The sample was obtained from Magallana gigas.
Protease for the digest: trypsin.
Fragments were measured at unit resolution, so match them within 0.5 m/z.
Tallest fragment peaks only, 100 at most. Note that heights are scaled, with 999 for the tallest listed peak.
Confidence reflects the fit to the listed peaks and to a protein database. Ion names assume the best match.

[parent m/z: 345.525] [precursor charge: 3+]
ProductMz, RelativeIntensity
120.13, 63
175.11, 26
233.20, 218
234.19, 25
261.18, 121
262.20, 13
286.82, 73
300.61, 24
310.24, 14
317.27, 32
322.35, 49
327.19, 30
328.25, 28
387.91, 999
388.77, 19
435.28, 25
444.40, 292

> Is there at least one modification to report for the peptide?
None to report.

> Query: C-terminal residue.
Arginine, i.e. R.

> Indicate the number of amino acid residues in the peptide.
Number of residues: 8.

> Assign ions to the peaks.
175.11: y_1 +R, 435.28: y_3 +FL, 286.82: y_4 2+ +H, 322.35: y_5 2+ +A, 387.91: y_6 2+ +M, 444.40: y_7 2+ +L, 261.18: b_2 +FL, 300.61: b_5 2+ +MAH, 233.20: a_2

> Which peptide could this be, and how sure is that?
FLMAHFLR (almost certain)

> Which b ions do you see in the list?
b2 and b5.

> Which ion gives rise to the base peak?
The ion y_6 2+ gives the peak at m/z 387.91; it corresponds to the last 6 residues (MAHFLR), charge 2+.